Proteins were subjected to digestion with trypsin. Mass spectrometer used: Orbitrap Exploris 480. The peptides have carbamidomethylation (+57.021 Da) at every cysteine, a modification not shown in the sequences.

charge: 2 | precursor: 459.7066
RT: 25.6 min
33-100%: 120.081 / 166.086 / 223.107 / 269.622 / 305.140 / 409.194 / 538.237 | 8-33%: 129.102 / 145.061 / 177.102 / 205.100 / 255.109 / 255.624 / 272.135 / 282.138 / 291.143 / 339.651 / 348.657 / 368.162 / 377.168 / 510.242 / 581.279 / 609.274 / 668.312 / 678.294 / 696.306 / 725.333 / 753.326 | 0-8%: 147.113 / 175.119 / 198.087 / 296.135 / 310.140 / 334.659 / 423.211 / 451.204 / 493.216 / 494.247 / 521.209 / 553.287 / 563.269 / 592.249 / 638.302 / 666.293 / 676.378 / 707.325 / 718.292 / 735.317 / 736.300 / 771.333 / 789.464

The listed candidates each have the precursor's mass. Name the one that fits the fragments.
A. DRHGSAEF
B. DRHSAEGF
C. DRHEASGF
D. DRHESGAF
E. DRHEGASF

DRHEASGF, listed as C. Matches among the b and y ions: 5 for A, 8 for B, 13 for C, 7 for D and 8 for E.

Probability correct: 99%
Peak identities: {"120.081": "F immonium", "145.061": "internal-SG", "166.086": "y1", "223.107": "y2", "255.109": "b2-NH3", "269.622": "b4++", "272.135": "b2", "296.135": "b5-H2O++", "305.140": "b5++", "310.140": "y3", "339.651": "b6-H2O++", "348.657": "b6++", "368.162": "b7-H2O++", "377.168": "b7++", "409.194": "b3", "423.211": "internal-RHE", "494.247": "internal-RHEA", "510.242": "a4", "521.209": "b4-NH3", "538.237": "b4", "581.279": "a5", "592.249": "b5-NH3", "609.274": "b5", "668.312": "a6", "678.294": "b6-H2O", "696.306": "b6", "725.333": "a7", "735.317": "b7-H2O", "736.300": "b7-NH3", "753.326": "b7"}